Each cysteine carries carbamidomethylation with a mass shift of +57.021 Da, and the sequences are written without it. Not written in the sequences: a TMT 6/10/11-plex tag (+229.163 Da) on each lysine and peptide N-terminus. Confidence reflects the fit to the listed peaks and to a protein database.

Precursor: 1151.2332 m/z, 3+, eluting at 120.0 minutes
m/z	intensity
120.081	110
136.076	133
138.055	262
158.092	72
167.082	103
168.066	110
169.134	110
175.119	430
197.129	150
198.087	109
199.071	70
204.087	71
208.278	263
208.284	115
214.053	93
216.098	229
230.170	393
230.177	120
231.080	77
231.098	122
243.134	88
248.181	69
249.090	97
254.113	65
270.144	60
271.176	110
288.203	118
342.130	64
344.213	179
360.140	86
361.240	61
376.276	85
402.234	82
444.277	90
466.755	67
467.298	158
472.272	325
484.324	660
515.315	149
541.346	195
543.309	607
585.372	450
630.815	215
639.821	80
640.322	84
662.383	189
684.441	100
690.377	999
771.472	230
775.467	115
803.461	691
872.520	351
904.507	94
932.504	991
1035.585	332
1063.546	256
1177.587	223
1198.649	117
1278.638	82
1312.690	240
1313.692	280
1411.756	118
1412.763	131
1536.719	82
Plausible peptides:
1. NQAFIEMNTEEAANTM(ox)VNYYTSVTPVLR - high, 99%
Mods: oxidation on M16
Calculated monoisotopic mass: 3450.6638 Da
Explained intensity: 83%
Protein's organism: Homo sapiens
Order taken from the database: A12-M16, P25-V26
Annotated peaks: y1 (175.119) | y2 (288.203) | y4 (484.324) | y5 (585.372) | y6 (684.441) | y7 (771.472) | y8 (872.520) | y9 (1035.585) | y10 (1198.649) | y11 (1312.690) | y12 (1411.756) | b1 (344.213) | b2 (472.272) | b3 (543.309) | b4 (690.377) | b5 (803.461) | b6 (932.504) | b7 (1063.546) | b8 (1177.587) | b9 (1278.638) | b11 (1536.719) | y1-NH3 (158.092) | y2-NH3 (271.176) | y4-NH3 (467.298) | a2 (444.277) | a3 (515.315) | a4 (662.383) | a5 (775.467) | a6 (904.507) | internal PV-CO (169.134) | internal PV (197.129) | internal NT-H2O (198.087) | internal NT (216.098) | internal TM(ox)-H2O (231.080) | internal TE (231.098) | internal IE (243.134) | internal TM(ox) (249.090) | internal TEE-H2O (342.130) | internal TEE (360.140) | imm. F (120.081) | imm. Y (136.076) | whole tag (230.170) | y11 13C (1313.692) | y12 13C (1412.763)

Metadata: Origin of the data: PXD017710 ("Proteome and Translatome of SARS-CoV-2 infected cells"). Sample species: Homo sapiens. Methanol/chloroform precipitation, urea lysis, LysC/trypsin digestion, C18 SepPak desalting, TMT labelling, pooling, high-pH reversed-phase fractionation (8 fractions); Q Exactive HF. The sample: run type: fraction series; material: cells; fraction: 5. The proteins were cleaved with trypsin. Spectra were acquired by HCD fragmentation; the instrument was Q Exactive HF.